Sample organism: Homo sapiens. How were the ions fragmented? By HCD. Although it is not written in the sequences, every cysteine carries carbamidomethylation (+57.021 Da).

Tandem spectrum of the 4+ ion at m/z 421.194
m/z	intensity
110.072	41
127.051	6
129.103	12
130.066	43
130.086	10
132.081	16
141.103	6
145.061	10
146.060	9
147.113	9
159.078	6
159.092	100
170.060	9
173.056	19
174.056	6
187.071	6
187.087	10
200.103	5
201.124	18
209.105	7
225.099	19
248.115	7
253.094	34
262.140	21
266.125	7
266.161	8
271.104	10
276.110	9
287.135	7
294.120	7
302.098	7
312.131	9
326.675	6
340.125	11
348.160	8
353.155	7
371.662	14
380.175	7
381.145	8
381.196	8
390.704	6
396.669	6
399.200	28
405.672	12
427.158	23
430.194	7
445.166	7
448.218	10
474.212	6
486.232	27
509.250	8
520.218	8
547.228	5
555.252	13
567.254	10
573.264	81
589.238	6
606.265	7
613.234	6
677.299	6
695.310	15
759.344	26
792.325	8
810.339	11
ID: N(+0.98)GAHKDADLWSSHDK - 99%
PTMs: deamidation on N1; Elemental formula: C71H104N22O26; Explained intensity: 74%; Organism: Homo sapiens; Order not shown by the fragments: N1-G2, A3-K5, D6-A7
Annotation:
- 110.072: immonium H
- 129.103: y1-H2O
- 130.086: y1-NH3
- 145.061: a2
- 147.113: y1
- 159.078: int. DA-CO
- 159.092: immonium W
- 173.056: b2
- 187.071: int. DA
- 200.103: y3²⁺
- 209.105: int. AH
- 225.099: int. SH
- 253.094: int. HD
- 262.140: y2
- 266.125: int. GAH
- 266.161: int. HK
- 287.135: y5²⁺
- 294.120: int. SSH-H2O
- 302.098: int. DAD
- 312.131: int. SSH
- 340.125: int. SHD
- 348.160: b7²⁺
- 371.662: y6-NH3²⁺
- 380.175: y6²⁺
- 396.669: b8-H2O²⁺
- 399.200: y3
- 405.672: b8²⁺
- 427.158: int. SSHD
- 430.194: int. KDAD
- 474.212: b13³⁺
- 486.232: y4
- 509.250: b5
- 555.252: b10²⁺
- 573.264: y5
- 606.265: b6-H2O
- 677.299: b7-H2O
- 695.310: b7
- 759.344: y6
- 792.325: b8-H2O
- 810.339: b8